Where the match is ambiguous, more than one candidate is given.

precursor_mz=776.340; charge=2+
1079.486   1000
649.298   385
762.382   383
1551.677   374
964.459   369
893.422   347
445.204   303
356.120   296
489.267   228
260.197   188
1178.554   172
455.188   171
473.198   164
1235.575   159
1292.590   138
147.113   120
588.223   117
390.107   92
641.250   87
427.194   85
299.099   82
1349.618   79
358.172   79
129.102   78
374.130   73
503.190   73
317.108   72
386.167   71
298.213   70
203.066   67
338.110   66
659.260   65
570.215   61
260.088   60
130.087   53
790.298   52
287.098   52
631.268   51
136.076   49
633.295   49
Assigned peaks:
ion	m/z
y1-H2O	129.102
y1-NH3	130.087
y1	147.113
b2	203.066
b3	260.088
y2	260.197
internal N[+0.9840]GGG	287.098
b4-H2O	299.099
b4	317.108
b5-H2O	356.120
b5	374.130
internal C[+57.0215]GGD	390.107
a6	445.204
b6-H2O	455.188
b6	473.198
y5	489.267
b7-H2O	570.215
b7	588.223
a8	631.268
b8-H2O	641.250
y6	649.298
b8	659.260
y7	762.382
b9	790.298
y8	893.422
y9	964.459
y10	1079.486
y11	1178.554
y12	1235.575
y13	1292.590
y14	1349.618
prec	1551.677
Rank 1: SN[+0.9840]GGGVDAMLC[+57.0215]GGDIK
Conf.: 95%
Other candidates: none
Elemental formula: C61H102N18O25S2 | Calculated mass: 1550.6705 Da | Intensity explained: 92% | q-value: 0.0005 | Observed mass: 1550.665 Da | Order not shown by the fragments: S1-N2, G12-D14

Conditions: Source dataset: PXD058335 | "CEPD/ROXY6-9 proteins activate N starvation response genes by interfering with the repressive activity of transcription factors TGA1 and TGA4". The biological material was derived from Arabidopsis thaliana. Sample conditions: strain: Col-0; material: root; treatment: biotin 150 µM, 1 h; extract: streptavidin pull-down of biotinylated proteins. Digest: trypsin. Instrument used: Q Exactive HF. Note that fragments of known charge are reported as if singly charged.